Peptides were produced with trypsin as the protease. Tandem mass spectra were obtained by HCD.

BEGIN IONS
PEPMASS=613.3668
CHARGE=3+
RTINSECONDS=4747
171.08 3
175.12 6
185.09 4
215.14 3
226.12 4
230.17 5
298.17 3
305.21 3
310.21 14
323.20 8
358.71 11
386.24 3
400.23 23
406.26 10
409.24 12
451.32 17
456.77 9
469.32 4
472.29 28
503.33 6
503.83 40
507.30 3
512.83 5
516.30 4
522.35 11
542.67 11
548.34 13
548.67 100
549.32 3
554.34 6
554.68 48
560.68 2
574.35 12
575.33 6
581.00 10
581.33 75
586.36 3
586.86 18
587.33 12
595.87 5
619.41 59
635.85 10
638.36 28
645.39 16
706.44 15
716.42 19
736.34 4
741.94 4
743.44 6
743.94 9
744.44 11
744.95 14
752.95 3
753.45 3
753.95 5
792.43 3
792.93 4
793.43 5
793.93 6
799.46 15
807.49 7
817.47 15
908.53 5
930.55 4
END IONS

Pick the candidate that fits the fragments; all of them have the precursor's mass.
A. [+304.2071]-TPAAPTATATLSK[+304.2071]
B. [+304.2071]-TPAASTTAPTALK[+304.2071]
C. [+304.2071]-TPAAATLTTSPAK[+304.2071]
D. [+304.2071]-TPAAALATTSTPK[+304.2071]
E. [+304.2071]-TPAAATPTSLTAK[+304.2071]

Answer: C

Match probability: 99%
Labelled peaks: y1 451.32, y2 522.35, y3 619.41, y3(2+) 310.21, y4 706.44, y5 807.49, y6 908.53, b1 406.26, b3 574.35, b4 645.39, b5 716.42, b6 817.47, b7 930.55, b6-H2O 799.46, whole tag 305.21